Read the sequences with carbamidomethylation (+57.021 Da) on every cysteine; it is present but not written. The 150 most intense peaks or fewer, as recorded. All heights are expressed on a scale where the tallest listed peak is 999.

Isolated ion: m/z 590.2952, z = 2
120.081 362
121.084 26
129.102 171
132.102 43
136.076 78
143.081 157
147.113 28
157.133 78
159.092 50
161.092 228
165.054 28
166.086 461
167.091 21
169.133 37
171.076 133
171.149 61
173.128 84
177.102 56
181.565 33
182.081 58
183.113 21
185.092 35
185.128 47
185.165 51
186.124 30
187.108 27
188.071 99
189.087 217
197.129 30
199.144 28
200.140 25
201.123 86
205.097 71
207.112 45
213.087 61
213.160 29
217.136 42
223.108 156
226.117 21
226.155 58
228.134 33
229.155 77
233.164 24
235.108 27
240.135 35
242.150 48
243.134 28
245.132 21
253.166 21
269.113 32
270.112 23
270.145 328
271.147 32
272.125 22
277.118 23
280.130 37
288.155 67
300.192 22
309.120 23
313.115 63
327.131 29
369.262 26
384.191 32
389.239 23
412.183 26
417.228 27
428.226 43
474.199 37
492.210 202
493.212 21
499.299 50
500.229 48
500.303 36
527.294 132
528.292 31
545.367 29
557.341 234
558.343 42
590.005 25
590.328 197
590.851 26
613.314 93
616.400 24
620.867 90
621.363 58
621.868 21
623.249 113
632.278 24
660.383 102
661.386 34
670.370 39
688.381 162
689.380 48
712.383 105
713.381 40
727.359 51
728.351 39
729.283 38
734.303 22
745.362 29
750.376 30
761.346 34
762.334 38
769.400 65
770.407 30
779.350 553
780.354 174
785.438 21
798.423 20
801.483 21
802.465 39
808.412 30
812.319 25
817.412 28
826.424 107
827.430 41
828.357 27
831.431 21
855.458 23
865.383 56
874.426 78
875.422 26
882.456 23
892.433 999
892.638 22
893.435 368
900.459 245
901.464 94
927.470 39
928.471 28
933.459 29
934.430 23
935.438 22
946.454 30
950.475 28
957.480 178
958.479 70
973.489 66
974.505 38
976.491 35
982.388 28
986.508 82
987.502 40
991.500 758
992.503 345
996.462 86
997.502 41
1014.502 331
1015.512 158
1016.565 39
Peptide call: STVIRMPDGGF
Confidence: secure, 99%
Mods: none; Elemental formula: C51H82N14O16S; Theoretical neutral mass: 1178.5754 Da; Mass error: +0.4 ppm; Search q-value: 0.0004; Protein's organism: Homo sapiens
Ions assigned: 120.081 [imm(F)]; 121.084 [imm(F) isotope]; 161.092 [a(2)]; 166.086 [y(1)]; 167.091 [y(1) isotope]; 171.076 [b(2)-H2O]; 173.128 [int TV-CO]; 183.113 [int TV-H2O]; 185.092 [int PD-CO]; 185.165 [int VI-CO]; 189.087 [b(2)]; 201.123 [int TV]; 205.097 [y(2)-H2O]; 213.087 [int PD]; 213.160 [int VI]; 223.108 [y(2)]; 270.145 [b(3)-H2O]; 271.147 [b(3)-H2O isotope]; 280.130 [y(3)]; 288.155 [b(3)]; 327.131 [int PDGG]; 369.262 [int VIR]; 474.199 [y(5)-H2O]; 492.210 [y(5)]; 493.212 [y(5) isotope]; 500.229 [int RMPD]; 500.303 [int VIRM]; 557.341 [b(5)]; 558.343 [b(5) isotope]; 623.249 [y(6)]; 660.383 [a(6)]; 661.386 [a(6) isotope]; 670.370 [b(6)-H2O]; 688.381 [b(6)]; 689.380 [b(6) isotope]; 761.346 [y(7)-H2O]; 779.350 [y(7)]; 780.354 [y(7) isotope]; 785.438 [b(7)]; 874.426 [y(8)-H2O]; 875.422 [y(8)-H2O isotope]; 882.456 [b(8)-H2O]; 892.433 [y(8)]; 893.435 [y(8) isotope]; 900.459 [b(8)]; 901.464 [b(8) isotope]; 957.480 [b(9)]; 958.479 [b(9) isotope]; 973.489 [y(9)-H2O]; 986.508 [a(10)]; 991.500 [y(9)]; 992.503 [y(9) isotope]; 1014.502 [b(10)]; 1015.512 [b(10) isotope]

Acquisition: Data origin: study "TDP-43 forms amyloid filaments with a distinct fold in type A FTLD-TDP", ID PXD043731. The biological source of the sample is Homo sapiens. Cleavage enzyme: chymotrypsin. The mass spectrometer used was Orbitrap Eclipse, with HCD as the fragmentation method.